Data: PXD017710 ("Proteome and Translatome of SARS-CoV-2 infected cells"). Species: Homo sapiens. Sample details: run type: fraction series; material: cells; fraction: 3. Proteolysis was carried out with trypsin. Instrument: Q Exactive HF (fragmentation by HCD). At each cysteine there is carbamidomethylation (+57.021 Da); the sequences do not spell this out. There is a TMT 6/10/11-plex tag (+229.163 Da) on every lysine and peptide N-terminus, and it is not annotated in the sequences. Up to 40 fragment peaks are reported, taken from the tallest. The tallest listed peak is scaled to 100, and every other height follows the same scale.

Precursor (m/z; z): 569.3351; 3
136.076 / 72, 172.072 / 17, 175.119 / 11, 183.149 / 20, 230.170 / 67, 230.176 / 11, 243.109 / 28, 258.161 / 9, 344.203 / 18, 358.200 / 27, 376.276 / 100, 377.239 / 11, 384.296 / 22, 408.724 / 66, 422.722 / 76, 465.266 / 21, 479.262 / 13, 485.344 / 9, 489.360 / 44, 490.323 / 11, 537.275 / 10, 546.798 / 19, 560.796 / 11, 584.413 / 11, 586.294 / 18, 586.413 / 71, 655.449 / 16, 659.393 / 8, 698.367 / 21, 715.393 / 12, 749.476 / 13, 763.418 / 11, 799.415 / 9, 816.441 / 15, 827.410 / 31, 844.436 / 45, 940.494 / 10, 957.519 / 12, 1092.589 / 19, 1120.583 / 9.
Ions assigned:
mz,ion
376.276,y1 +K
489.360,y2 +I
586.413,y3 +P
749.476,y4 +Y
258.161,b2²⁺ +ER
715.393,b4 +AE
358.200,b4²⁺
844.436,b5 +E
422.722,b5²⁺
957.519,b6 +I
479.262,b6²⁺
1120.583,b7 +Y
560.796,b7²⁺
698.367,b4-NH3
827.410,b5-NH3
940.494,b6-NH3
816.441,a5
1092.589,a7
136.076,imm(Y)
230.170,whole tag
Hits:
- ERAEEIYPIK [0.98]
PTMs: only the fixed ones | Chemical formula: C72[13C]8H130N16[15N]2O22 | Calculated mass: 1704.9816 Da | Precursor mass error: +1.1 ppm | Explained intensity: 66% | Cleavages seen: 7 of 9 | Protein match: Caspase-4 (CASP4, P49662)